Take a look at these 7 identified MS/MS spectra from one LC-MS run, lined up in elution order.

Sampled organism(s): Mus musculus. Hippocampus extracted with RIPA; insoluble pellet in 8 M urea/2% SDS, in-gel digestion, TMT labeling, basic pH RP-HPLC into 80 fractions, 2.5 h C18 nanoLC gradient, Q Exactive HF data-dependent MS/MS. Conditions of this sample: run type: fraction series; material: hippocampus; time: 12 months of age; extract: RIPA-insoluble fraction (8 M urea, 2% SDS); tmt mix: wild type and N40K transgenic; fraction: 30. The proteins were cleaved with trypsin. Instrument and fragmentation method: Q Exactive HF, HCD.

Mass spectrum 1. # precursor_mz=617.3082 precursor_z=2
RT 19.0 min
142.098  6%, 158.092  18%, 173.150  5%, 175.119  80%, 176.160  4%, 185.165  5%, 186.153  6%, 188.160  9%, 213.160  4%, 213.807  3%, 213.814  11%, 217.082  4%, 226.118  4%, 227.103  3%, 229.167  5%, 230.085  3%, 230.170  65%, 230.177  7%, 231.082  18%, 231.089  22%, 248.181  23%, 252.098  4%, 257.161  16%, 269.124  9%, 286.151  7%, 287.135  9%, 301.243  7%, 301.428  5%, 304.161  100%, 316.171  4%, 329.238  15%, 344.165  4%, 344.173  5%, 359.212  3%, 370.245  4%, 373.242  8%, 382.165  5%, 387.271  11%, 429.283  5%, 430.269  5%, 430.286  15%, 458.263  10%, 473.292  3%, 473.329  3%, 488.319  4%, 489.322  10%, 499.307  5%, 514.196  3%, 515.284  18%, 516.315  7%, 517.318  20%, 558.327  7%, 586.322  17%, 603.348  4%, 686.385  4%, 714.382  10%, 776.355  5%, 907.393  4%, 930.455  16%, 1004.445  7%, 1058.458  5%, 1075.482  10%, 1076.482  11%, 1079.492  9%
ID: [TMT6plex]-PMGAQTDER [0.99]
Mass error: -0.3 ppm
Order taken from the database: T6-D7
Assignments:
142.098  6% "?", 158.092  18% "y1-NH3+", 173.150  5% "?", 175.119  80% "y1+", 176.160  4% "?", 185.165  5% "?", 186.153  6% "?", 188.160  9% "?", 213.160  4% "?", 213.807  3% "?", 213.814  11% "?", 217.082  4% "internal-TD", 226.118  4% "?", 227.103  3% "?", 229.167  5% "?", 230.085  3% "?", 230.170  65% "whole tag", 230.177  7% "?", 231.082  18% "?", 231.089  22% "?", 248.181  23% "?", 252.098  4% "?", 257.161  16% "?", 269.124  9% "?", 286.151  7% "y2-H2O+", 287.135  9% "y2-NH3+", 301.243  7% "?", 301.428  5% "?", 304.161  100% "y2+", 316.171  4% "?", 329.238  15% "?", 344.165  4% "?", 344.173  5% "?", 359.212  3% "?", 370.245  4% "?", 373.242  8% "?", 382.165  5% "?", 387.271  11% "?", 429.283  5% "?", 430.269  5% "a2+", 430.286  15% "?", 458.263  10% "b2+", 473.292  3% "?", 473.329  3% "?", 488.319  4% "?", 489.322  10% "?", 499.307  5% "?", 514.196  3% "?", 515.284  18% "b3+", 516.315  7% "?", 517.318  20% "?", 558.327  7% "a4+", 586.322  17% "b4+", 603.348  4% "?", 686.385  4% "a5+", 714.382  10% "b5+", 776.355  5% "y7+", 907.393  4% "y8+", 930.455  16% "b7+", 1004.445  7% "?", 1058.458  5% "?", 1075.482  10% "?", 1076.482  11% "?", 1079.492  9% "?"

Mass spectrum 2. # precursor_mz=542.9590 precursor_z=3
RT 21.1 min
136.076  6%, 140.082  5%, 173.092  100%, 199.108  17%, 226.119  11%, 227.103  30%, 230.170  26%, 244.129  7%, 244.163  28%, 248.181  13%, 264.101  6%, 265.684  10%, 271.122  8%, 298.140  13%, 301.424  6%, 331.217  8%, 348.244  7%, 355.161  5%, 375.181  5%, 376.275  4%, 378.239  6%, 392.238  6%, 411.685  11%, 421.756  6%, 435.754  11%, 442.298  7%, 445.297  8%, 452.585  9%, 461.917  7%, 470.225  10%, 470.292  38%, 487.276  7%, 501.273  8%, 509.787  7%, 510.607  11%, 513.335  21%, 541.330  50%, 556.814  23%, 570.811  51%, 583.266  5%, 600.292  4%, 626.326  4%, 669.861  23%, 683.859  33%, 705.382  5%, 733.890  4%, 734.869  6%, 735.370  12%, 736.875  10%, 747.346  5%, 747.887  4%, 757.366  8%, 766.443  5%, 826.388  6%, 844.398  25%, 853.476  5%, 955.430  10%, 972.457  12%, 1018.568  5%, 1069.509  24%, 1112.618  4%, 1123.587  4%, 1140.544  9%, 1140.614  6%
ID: [TMT6plex]-TRAPQSMRPEAGP [0.99]
Mass error: +2.5 ppm
Order taken from the database: P9-E10, G12-P13
Assignments:
136.076  6% "?", 140.082  5% "?", 173.092  100% "y2+", 199.108  17% "internal-PE-CO", 226.119  11% "y3-H2O+", 227.103  30% "internal-PE", 230.170  26% "whole tag", 244.129  7% "y3+", 244.163  28% "b2++", 248.181  13% "?", 264.101  6% "?", 265.684  10% "?", 271.122  8% "?", 298.140  13% "internal-PEA", 301.424  6% "?", 331.217  8% "b1+", 348.244  7% "?", 355.161  5% "y4-H2O+", 375.181  5% "internal-SMR", 376.275  4% "?", 378.239  6% "?", 392.238  6% "b5++", 411.685  11% "?", 421.756  6% "?", 435.754  11% "b6++", 442.298  7% "?", 445.297  8% "?", 452.585  9% "?", 461.917  7% "?", 470.225  10% "y5+", 470.292  38% "b2-NH3+", 487.276  7% "?", 501.273  8% "b7++", 509.787  7% "?", 510.607  11% "?", 513.335  21% "?", 541.330  50% "b3-NH3+", 556.814  23% "?", 570.811  51% "b8-NH3++", 583.266  5% "?", 600.292  4% "internal-PQSMR", 626.326  4% "y6+", 669.861  23% "?", 683.859  33% "b10-NH3++", 705.382  5% "?", 733.890  4% "?", 734.869  6% "?", 735.370  12% "?", 736.875  10% "?", 747.346  5% "?", 747.887  4% "b12-NH3++", 757.366  8% "y7+", 766.443  5% "b5-NH3+", 826.388  6% "y8-H2O+", 844.398  25% "y8+", 853.476  5% "b6-NH3+", 955.430  10% "y9-NH3+", 972.457  12% "y9+", 1018.568  5% "?", 1069.509  24% "y10+", 1112.618  4% "?", 1123.587  4% "?", 1140.544  9% "y11+", 1140.614  6% "b8-NH3+"

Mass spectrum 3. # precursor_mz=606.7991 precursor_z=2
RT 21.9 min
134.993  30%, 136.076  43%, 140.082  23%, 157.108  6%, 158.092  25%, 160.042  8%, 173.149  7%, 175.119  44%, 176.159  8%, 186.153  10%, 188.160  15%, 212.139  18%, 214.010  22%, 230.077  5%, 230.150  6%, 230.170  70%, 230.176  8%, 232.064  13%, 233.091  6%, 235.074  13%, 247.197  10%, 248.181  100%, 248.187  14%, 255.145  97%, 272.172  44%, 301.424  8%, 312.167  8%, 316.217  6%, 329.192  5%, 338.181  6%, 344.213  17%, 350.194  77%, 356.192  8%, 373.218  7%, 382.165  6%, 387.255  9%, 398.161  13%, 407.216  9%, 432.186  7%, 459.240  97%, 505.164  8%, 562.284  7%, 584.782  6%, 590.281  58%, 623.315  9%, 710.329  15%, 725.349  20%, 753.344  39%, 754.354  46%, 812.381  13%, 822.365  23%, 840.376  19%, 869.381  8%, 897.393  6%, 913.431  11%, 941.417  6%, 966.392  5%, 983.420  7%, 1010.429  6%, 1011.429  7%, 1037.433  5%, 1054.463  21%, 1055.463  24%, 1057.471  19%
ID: [TMT6plex]-NN[Deamidated]MYSTPR [0.99]
Mass error: +2.4 ppm
Order taken from the database: none
Assignments:
134.993  30% "?", 136.076  43% "imm Y", 140.082  23% "?", 157.108  6% "y1-H2O+", 158.092  25% "y1-NH3+", 160.042  8% "?", 173.149  7% "?", 175.119  44% "y1+", 176.159  8% "?", 186.153  10% "?", 188.160  15% "?", 212.139  18% "?", 214.010  22% "?", 230.077  5% "?", 230.150  6% "?", 230.170  70% "whole tag", 230.176  8% "?", 232.064  13% "?", 233.091  6% "?", 235.074  13% "?", 247.197  10% "?", 248.181  100% "?", 248.187  14% "?", 255.145  97% "y2-NH3+", 272.172  44% "y2+", 301.424  8% "?", 312.167  8% "?", 316.217  6% "a1+", 329.192  5% "?", 338.181  6% "?", 344.213  17% "b1+", 350.194  77% "?", 356.192  8% "y3-NH3+", 373.218  7% "y3+", 382.165  6% "?", 387.255  9% "?", 398.161  13% "?", 407.216  9% "?", 432.186  7% "?", 459.240  97% "b2+", 505.164  8% "?", 562.284  7% "a3+", 584.782  6% "?", 590.281  58% "b3+", 623.315  9% "y5+", 710.329  15% "?", 725.349  20% "a4+", 753.344  39% "b4+", 754.354  46% "y6+", 812.381  13% "a5+", 822.365  23% "b5-H2O+", 840.376  19% "b5+", 869.381  8% "y7+", 897.393  6% "?", 913.431  11% "a6+", 941.417  6% "b6+", 966.392  5% "?", 983.420  7% "?", 1010.429  6% "?", 1011.429  7% "?", 1037.433  5% "?", 1054.463  21% "?", 1055.463  24% "?", 1057.471  19% "?"

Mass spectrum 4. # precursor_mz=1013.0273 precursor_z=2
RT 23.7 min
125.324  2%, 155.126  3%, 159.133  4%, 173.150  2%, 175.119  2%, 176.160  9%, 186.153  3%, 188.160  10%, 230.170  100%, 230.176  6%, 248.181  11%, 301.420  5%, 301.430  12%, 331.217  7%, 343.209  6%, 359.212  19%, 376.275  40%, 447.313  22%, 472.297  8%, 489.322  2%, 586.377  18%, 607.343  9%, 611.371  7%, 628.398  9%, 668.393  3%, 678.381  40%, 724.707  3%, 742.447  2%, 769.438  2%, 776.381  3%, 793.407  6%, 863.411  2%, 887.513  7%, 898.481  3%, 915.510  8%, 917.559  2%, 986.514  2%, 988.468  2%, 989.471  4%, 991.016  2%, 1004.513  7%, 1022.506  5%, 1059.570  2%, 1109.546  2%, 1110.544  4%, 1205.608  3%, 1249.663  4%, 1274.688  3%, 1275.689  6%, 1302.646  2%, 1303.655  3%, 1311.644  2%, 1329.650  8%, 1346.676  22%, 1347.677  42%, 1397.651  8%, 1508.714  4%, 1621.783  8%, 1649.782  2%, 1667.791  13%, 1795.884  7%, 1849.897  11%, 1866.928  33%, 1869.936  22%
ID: [TMT6plex]-ELRGTESTQDAC[Carbamidomethyl]AK[TMT6plex] picked at isotope +1 [0.98]
Order taken from the database: G4-E6, T8-Q9
Assignments:
125.324  2% "?", 155.126  3% "?", 159.133  4% "?", 173.150  2% "?", 175.119  2% "?", 176.160  9% "?", 186.153  3% "?", 188.160  10% "?", 230.170  100% "whole tag", 230.176  6% "?", 248.181  11% "?", 301.420  5% "?", 301.430  12% "?", 331.217  7% "a1+", 343.209  6% "?", 359.212  19% "b1+", 376.275  40% "y1+", 447.313  22% "y2+", 472.297  8% "b2+", 489.322  2% "?", 586.377  18% "?", 607.343  9% "y3+", 611.371  7% "b3-NH3+", 628.398  9% "b3+", 668.393  3% "b4-NH3+", 678.381  40% "y4+", 724.707  3% "?", 742.447  2% "?", 769.438  2% "b5-NH3+", 776.381  3% "y5-NH3+", 793.407  6% "y5+", 863.411  2% "?", 887.513  7% "a6+", 898.481  3% "b6-NH3+", 915.510  8% "b6+", 917.559  2% "?", 986.514  2% "?", 988.468  2% "?", 989.471  4% "?", 991.016  2% "?", 1004.513  7% "?", 1022.506  5% "y7+", 1059.570  2% "?", 1109.546  2% "y8+", 1110.544  4% "y8+ isotope", 1205.608  3% "?", 1249.663  4% "?", 1274.688  3% "?", 1275.689  6% "?", 1302.646  2% "?", 1303.655  3% "?", 1311.644  2% "?", 1329.650  8% "b10-NH3+", 1346.676  22% "b10+", 1347.677  42% "b10+ isotope", 1397.651  8% "?", 1508.714  4% "?", 1621.783  8% "?", 1649.782  2% "?", 1667.791  13% "?", 1795.884  7% "?", 1849.897  11% "?", 1866.928  33% "?", 1869.936  22% "?"

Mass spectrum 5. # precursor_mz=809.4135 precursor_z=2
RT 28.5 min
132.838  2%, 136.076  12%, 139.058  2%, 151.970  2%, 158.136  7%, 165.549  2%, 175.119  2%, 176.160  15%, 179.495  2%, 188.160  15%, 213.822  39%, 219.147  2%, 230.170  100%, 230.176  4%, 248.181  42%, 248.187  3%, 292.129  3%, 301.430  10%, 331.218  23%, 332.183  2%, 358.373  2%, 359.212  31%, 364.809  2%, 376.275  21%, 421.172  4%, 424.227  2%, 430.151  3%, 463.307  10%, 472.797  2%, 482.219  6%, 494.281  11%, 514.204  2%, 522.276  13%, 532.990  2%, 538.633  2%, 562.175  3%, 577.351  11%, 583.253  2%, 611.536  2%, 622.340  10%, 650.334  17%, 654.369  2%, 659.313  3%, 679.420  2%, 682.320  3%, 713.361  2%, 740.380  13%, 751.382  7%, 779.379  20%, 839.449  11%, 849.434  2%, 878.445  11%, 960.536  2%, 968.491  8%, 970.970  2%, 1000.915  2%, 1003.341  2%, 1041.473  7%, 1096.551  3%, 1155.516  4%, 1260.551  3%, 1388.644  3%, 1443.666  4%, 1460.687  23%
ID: [TMT6plex]-EYQEVM[Dioxidation]NSK[TMT6plex] [0.90]
Mass error: +0.2 ppm
Order taken from the database: none
Assignments:
132.838  2% "?", 136.076  12% "imm Y", 139.058  2% "?", 151.970  2% "?", 158.136  7% "?", 165.549  2% "?", 175.119  2% "?", 176.160  15% "?", 179.495  2% "?", 188.160  15% "?", 213.822  39% "?", 219.147  2% "?", 230.170  100% "whole tag", 230.176  4% "?", 248.181  42% "?", 248.187  3% "?", 292.129  3% "internal-YQ", 301.430  10% "?", 331.218  23% "a1+", 332.183  2% "?", 358.373  2% "?", 359.212  31% "b1+", 364.809  2% "?", 376.275  21% "y1+", 421.172  4% "internal-YQE", 424.227  2% "?", 430.151  3% "?", 463.307  10% "y2+", 472.797  2% "?", 482.219  6% "?", 494.281  11% "a2+", 514.204  2% "?", 522.276  13% "b2+", 532.990  2% "?", 538.633  2% "?", 562.175  3% "?", 577.351  11% "y3+", 583.253  2% "?", 611.536  2% "?", 622.340  10% "a3+", 650.334  17% "b3+", 654.369  2% "?", 659.313  3% "?", 679.420  2% "?", 682.320  3% "?", 713.361  2% "?", 740.380  13% "y4+", 751.382  7% "a4+", 779.379  20% "b4+", 839.449  11% "y5+", 849.434  2% "?", 878.445  11% "b5+", 960.536  2% "?", 968.491  8% "y6+", 970.970  2% "?", 1000.915  2% "?", 1003.341  2% "?", 1041.473  7% "b6+", 1096.551  3% "y7+", 1155.516  4% "b7+", 1260.551  3% "?", 1388.644  3% "?", 1443.666  4% "?", 1460.687  23% "?"

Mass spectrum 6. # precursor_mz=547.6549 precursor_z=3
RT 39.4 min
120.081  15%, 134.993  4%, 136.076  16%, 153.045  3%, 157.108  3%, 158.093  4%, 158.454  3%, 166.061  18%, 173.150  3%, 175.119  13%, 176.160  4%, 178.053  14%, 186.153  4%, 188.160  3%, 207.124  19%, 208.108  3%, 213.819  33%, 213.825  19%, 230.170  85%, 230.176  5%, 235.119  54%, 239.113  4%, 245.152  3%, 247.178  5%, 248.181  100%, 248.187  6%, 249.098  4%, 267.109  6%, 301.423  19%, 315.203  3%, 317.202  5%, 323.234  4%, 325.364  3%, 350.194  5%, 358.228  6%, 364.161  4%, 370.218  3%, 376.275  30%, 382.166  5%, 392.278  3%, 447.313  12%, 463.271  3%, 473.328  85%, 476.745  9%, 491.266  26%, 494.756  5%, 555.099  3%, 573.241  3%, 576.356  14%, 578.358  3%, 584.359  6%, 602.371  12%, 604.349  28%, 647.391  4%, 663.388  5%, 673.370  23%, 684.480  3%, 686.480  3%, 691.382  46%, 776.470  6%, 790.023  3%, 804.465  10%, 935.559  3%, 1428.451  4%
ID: [TMT6plex]-SSSLSIPHEPK[TMT6plex] picked at isotope +1 [0.99]
Order taken from the database: none
Assignments:
120.081  15% "?", 134.993  4% "?", 136.076  16% "?", 153.045  3% "?", 157.108  3% "?", 158.093  4% "?", 158.454  3% "?", 166.061  18% "?", 173.150  3% "?", 175.119  13% "?", 176.160  4% "?", 178.053  14% "?", 186.153  4% "?", 188.160  3% "?", 207.124  19% "?", 208.108  3% "?", 213.819  33% "?", 213.825  19% "?", 230.170  85% "whole tag", 230.176  5% "?", 235.119  54% "?", 239.113  4% "?", 245.152  3% "?", 247.178  5% "?", 248.181  100% "?", 248.187  6% "?", 249.098  4% "?", 267.109  6% "?", 301.423  19% "?", 315.203  3% "?", 317.202  5% "b1+", 323.234  4% "?", 325.364  3% "?", 350.194  5% "?", 358.228  6% "?", 364.161  4% "internal-PHE", 370.218  3% "y4++", 376.275  30% "y1+", 382.166  5% "?", 392.278  3% "?", 447.313  12% "?", 463.271  3% "a3+", 473.328  85% "y2+", 476.745  9% "?", 491.266  26% "b3+", 494.756  5% "?", 555.099  3% "?", 573.241  3% "?", 576.356  14% "a4+", 578.358  3% "?", 584.359  6% "y3-H2O+", 602.371  12% "y3+", 604.349  28% "b4+", 647.391  4% "?", 663.388  5% "a5+", 673.370  23% "b5-H2O+", 684.480  3% "?", 686.480  3% "?", 691.382  46% "b5+", 776.470  6% "a6+", 790.023  3% "?", 804.465  10% "b6+", 935.559  3% "?", 1428.451  4% "?"

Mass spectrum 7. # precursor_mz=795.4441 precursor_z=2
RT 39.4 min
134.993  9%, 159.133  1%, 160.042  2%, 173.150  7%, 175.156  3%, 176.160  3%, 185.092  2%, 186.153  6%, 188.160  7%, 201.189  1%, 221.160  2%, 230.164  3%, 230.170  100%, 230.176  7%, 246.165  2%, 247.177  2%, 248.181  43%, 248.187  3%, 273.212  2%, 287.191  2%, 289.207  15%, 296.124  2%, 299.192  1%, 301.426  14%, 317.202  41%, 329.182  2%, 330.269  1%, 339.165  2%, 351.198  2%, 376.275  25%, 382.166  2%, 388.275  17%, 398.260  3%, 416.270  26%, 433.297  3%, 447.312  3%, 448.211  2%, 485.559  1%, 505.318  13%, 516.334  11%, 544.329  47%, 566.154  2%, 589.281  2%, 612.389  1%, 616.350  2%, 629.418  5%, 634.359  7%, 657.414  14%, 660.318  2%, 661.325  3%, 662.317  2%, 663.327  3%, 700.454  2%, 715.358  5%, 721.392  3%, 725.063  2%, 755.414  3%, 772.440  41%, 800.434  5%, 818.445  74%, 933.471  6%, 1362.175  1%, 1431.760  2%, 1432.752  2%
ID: [TMT6plex]-SVQIDPSEQ[Deamidated]K[TMT6plex] [0.99]
Mass error: +1.4 ppm
Order taken from the database: none
Assignments:
134.993  9% "?", 159.133  1% "?", 160.042  2% "?", 173.150  7% "?", 175.156  3% "?", 176.160  3% "?", 185.092  2% "internal-PS", 186.153  6% "?", 188.160  7% "?", 201.189  1% "?", 221.160  2% "?", 230.164  3% "?", 230.170  100% "whole tag", 230.176  7% "?", 246.165  2% "?", 247.177  2% "?", 248.181  43% "?", 248.187  3% "?", 273.212  2% "?", 287.191  2% "?", 289.207  15% "a1+", 296.124  2% "?", 299.192  1% "?", 301.426  14% "?", 317.202  41% "b1+", 329.182  2% "?", 330.269  1% "?", 339.165  2% "?", 351.198  2% "?", 376.275  25% "y1+", 382.166  2% "?", 388.275  17% "a2+", 398.260  3% "b2-H2O+", 416.270  26% "b2+", 433.297  3% "?", 447.312  3% "?", 448.211  2% "?", 485.559  1% "?", 505.318  13% "y2+", 516.334  11% "a3+", 544.329  47% "b3+", 566.154  2% "?", 589.281  2% "?", 612.389  1% "?", 616.350  2% "y3-H2O+", 629.418  5% "a4+", 634.359  7% "y3+", 657.414  14% "b4+", 660.318  2% "?", 661.325  3% "?", 662.317  2% "?", 663.327  3% "?", 700.454  2% "?", 715.358  5% "?", 721.392  3% "y4+", 725.063  2% "?", 755.414  3% "b5-NH3+", 772.440  41% "b5+", 800.434  5% "y5-H2O+", 818.445  74% "y5+", 933.471  6% "y6+", 1362.175  1% "?", 1431.760  2% "?", 1432.752  2% "?"